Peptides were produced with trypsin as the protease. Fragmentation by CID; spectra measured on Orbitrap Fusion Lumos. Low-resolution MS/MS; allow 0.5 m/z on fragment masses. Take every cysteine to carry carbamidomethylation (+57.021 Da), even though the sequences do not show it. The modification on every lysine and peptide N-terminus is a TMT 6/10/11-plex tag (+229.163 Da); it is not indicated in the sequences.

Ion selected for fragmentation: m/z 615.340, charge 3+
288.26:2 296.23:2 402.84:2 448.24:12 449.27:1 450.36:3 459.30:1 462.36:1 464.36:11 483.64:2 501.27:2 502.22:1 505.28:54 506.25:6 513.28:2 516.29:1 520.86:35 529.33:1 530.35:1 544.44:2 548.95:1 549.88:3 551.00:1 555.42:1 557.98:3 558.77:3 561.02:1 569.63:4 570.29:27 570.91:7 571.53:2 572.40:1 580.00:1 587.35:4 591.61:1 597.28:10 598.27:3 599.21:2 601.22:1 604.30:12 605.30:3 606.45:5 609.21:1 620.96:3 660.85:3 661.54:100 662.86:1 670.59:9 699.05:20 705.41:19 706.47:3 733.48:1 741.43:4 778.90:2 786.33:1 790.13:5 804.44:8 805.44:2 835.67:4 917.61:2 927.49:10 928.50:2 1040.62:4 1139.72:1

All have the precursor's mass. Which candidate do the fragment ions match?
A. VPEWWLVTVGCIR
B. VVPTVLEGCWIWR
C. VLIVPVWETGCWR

Which one? A, VPEWWLVTVGCIR.

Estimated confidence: secure
Matched peaks: 661.54 b9-H2O++ | 505.28 y4+ | 520.86 b6++ | 570.29 b7++ | 699.05 b10++ | 705.41 y6+ | 604.30 y5+ | 448.24 y3+ | 464.36 b5++ | 927.49 b5+ | 670.59 b9++ | 804.44 y7+ | 506.25 y4+ isotope | 587.35 y5-NH3+ | 1040.62 b6+ | 835.67 b12++ | 741.43 b4+ | 450.36 y8-H2O++ | 706.47 y6+ isotope | 605.30 y5+ isotope | 620.96 b8++ | 402.84 y7++ | 928.50 b5+ isotope | 805.44 y7+ isotope | 449.27 y3+ isotope